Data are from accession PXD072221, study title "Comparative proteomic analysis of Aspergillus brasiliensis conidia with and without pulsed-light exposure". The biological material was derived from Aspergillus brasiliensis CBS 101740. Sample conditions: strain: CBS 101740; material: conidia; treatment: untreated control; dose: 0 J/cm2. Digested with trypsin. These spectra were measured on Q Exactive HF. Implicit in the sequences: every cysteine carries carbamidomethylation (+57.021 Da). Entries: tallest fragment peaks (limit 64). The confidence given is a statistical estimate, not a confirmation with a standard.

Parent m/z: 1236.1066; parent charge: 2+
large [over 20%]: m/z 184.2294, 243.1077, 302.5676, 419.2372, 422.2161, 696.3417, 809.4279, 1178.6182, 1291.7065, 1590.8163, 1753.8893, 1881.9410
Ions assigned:
243.11  b(2)
419.24  y(3)
696.34  y(5)
809.43  y(6)
1178.62  y(9)
1291.71  y(10)
1590.82  y(13)
1753.89  y(14)
1881.94  y(15)
Peptide candidates: {"NQFEAQYNNAIQQLLYNFPR": 0.90}
PTMs: none; Formula: C112H163N31O33; Calculated mass: 2470.2030 Da; Intensity explained: 77%; Cleavages seen: 9 of 19; Taxon: Aspergillus brasiliensis; Observed mass: 2470.199 Da; Residues whose order the peaks leave open: N1-Q2, F3-A5, N8-A10, Q12-L14, Y16-N17, F18-R20